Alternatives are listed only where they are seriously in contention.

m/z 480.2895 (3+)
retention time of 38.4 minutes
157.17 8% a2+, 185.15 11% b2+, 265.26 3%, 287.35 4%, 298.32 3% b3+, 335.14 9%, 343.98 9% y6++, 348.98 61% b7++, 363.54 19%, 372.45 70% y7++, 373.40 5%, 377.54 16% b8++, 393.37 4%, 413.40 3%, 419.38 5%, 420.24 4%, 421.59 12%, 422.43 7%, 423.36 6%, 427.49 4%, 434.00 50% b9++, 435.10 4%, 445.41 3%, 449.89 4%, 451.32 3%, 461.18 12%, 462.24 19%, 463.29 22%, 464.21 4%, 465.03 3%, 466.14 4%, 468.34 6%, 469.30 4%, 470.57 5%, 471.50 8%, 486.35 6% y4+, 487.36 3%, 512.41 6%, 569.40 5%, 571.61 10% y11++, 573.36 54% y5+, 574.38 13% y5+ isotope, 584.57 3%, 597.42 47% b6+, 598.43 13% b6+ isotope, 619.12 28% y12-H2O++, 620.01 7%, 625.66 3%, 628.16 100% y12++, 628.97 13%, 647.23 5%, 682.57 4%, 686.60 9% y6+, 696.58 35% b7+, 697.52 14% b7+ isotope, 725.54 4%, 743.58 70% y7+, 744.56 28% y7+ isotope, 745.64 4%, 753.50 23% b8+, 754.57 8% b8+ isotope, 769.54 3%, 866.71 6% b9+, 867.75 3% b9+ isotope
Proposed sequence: AIIADLVGLSPLEK, 99%
Modifications: none | Molecular formula: C66H115N15O20 | Calculated monoisotopic mass: 1437.8443 Da | Error: +1.7 ppm | Share of listed intensity explained: 74% | Bond coverage: 7 of 13 | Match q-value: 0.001 | Observed mass: 1437.847 Da | Order not shown by the fragments: A1-I2, A4-L6, P11-K14

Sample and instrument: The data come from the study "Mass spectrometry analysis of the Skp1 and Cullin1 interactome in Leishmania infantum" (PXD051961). The sample material stems from Leishmania infantum. Experimental condition: material: promastigote cells; genotype: parental Cas9 T7 (untagged control); treatment: anti-myc pull-down, no bait (control); extract: anti-myc immunoprecipitate, on-bead tryptic digest. The peptides come from proteins digested with trypsin. The fragmentation method was CID, and the measurements were made on LTQ Orbitrap Velos. Expect fragment mass errors of up to 0.5 m/z.